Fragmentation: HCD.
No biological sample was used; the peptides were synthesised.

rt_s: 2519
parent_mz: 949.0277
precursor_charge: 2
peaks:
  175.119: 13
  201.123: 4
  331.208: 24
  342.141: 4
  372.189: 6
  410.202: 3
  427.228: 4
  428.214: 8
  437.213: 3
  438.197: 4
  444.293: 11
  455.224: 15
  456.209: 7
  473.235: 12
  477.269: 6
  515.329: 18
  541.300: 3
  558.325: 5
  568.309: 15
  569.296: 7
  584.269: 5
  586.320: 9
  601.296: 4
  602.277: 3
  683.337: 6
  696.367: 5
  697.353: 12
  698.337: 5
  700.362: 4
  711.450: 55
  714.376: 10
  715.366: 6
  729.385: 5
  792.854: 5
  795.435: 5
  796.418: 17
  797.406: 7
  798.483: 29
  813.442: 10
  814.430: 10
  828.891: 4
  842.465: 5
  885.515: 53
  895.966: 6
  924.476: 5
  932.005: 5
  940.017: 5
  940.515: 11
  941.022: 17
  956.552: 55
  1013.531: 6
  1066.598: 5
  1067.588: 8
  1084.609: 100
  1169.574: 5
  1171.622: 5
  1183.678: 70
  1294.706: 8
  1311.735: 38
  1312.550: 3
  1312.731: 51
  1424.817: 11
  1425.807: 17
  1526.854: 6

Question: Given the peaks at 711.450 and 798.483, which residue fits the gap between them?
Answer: Peak-to-peak difference 87.033; matches serine (S), residue mass 87.032.

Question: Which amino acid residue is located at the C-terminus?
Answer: R, arginine.

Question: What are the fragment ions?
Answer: 175.12 -> y1 +R; 331.21 -> y3 +GV; 444.29 -> y4 +L; 515.33 -> y5 +A; 711.45 -> y7 +PV; 798.48 -> y8 +S; 885.52 -> y9 +S; 956.55 -> y10 +A; 1084.61 -> y11 +Q; 1183.68 -> y12 +V; 1311.74 -> y13 +Q; 1424.82 -> y14 +L; 201.12 -> b2 +LS; 372.19 -> b4 +GN; 473.24 -> b5 +T; 586.32 -> b6 +L; 714.38 -> b7 +Q; 813.44 -> b8 +V; 1066.60 -> y11-H2O; 1067.59 -> y11-NH3; 1294.71 -> y13-NH3; 455.22 -> b5-H2O; 456.21 -> b5-NH3; 568.31 -> b6-H2O; 569.30 -> b6-NH3; 696.37 -> b7-H2O; 697.35 -> b7-NH3; 795.44 -> b8-H2O; 796.42 -> b8-NH3; 924.48 -> b9-NH3; 1169.57 -> b12-NH3; 558.33 -> a6; 940.02 -> precursor-H2O++; 940.52 -> precursor-NH3++; 427.23 -> internal QVQA; 941.02 -> precursor-NH3++ M+1; 1312.73 -> y13 M+1

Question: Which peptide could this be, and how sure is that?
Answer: LSGNTLQVQASSPVALGVR (99%)

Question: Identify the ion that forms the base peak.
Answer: m/z 1084.609 represents y11, namely the last 11 residues (QASSPVALGVR), charge 1+.